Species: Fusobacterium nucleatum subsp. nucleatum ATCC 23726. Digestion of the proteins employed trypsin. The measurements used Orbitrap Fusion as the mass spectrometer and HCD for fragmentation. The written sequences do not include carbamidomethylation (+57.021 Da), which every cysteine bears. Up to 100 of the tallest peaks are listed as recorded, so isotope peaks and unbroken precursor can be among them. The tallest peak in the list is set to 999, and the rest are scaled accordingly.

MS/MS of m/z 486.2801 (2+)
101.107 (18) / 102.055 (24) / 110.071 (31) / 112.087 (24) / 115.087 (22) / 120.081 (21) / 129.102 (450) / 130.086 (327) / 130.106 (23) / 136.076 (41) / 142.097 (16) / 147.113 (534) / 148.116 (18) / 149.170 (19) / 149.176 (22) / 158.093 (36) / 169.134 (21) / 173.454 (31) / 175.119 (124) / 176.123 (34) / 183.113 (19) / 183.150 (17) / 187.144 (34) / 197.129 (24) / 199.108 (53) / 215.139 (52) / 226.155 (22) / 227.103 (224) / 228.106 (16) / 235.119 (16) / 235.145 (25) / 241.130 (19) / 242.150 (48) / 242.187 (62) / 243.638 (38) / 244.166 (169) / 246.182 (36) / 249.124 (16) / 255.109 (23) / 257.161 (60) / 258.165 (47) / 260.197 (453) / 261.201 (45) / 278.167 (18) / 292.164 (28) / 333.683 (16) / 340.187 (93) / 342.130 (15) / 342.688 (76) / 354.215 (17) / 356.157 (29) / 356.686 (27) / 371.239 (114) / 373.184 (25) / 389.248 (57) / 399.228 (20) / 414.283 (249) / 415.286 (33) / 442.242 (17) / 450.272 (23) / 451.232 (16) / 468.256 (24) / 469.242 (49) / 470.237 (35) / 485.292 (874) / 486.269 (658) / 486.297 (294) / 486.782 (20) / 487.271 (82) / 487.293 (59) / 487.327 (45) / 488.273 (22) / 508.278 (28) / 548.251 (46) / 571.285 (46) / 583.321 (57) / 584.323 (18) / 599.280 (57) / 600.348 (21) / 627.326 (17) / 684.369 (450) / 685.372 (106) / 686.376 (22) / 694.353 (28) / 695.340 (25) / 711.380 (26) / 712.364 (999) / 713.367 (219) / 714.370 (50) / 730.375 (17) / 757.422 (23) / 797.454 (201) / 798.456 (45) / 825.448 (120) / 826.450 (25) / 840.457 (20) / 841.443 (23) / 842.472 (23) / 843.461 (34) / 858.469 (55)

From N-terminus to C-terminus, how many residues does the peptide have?
Residues: 8.

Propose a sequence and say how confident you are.
LTRDPELK (99%)

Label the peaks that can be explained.
imm. K 101.107; imm. E 102.055; imm. R-17 112.087; y1-18 129.102; y1-17 130.086; y1-18 13C 130.106; y1 147.113; y1 13C 148.116; a2 187.144; b2-18 197.129; internal-PE-28 199.108; b2 215.139; internal-PE 227.103; internal-PE 13C 228.106; y2-18 242.187; b4^2+ 243.638; y2 260.197; y2 13C 261.201; b5^2+ 292.164; internal-PEL 340.187; internal-DPE 342.130; b3-17 354.215; b6^2+ 356.686; b3 371.239; internal-TRD 373.184; b4-18 468.256; b4-17 469.242; internal-TRDP 470.237; b5 583.321; b5 13C 584.323; a6 684.369; a6 13C 685.372; a6 13C2 686.376; b6-18 694.353; b6-17 695.340; b6 712.364; b6 13C 713.367; b6 13C2 714.370; y6 757.422; a7 797.454; a7 13C 798.456; b7 825.448; b7 13C 826.450; y7-18 840.457; y7-17 841.443; y7 858.469

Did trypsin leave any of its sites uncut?
1 missed: after R3.

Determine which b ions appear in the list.
b2, b3, b4, b5, b6 and b7.

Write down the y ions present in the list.
y1, y2, y6 and y7.